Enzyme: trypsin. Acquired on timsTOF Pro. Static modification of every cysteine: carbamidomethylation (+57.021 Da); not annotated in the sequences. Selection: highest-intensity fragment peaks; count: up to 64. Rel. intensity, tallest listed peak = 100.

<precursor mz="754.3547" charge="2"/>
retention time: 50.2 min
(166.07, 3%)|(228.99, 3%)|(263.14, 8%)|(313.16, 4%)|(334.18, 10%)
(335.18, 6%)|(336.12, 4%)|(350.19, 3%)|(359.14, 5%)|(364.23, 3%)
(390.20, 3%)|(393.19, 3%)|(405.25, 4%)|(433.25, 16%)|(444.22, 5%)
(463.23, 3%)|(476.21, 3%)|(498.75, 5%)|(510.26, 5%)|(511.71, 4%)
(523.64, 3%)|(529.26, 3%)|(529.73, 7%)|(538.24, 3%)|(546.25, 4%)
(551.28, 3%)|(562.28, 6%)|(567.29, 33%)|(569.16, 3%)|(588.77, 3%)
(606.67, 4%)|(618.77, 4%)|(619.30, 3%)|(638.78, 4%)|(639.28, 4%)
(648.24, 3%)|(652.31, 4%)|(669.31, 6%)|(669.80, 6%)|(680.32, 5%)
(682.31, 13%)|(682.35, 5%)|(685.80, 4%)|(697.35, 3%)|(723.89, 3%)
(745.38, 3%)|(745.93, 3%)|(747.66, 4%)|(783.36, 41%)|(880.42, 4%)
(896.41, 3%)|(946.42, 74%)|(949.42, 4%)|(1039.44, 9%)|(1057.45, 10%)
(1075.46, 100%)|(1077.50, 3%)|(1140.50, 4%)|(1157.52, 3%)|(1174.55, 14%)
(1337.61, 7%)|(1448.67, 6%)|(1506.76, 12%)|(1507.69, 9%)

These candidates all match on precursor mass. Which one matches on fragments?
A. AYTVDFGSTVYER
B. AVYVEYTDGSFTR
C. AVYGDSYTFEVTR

AVYVEYTDGSFTR, candidate B.

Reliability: near certain, 99%
Marked peaks: {"1075.46": "y9", "946.42": "y8", "783.36": "y7", "567.29": "y5", "433.25": "b4", "1174.55": "y10", "682.31": "y6", "1057.45": "y9-H2O", "334.18": "b3", "263.14": "int. VY", "1337.61": "y11", "529.73": "y9-NH3^2", "562.28": "b5", "669.31": "y11^2", "510.26": "y4", "405.25": "a4", "538.24": "y9^2", "1157.52": "y10-NH3"}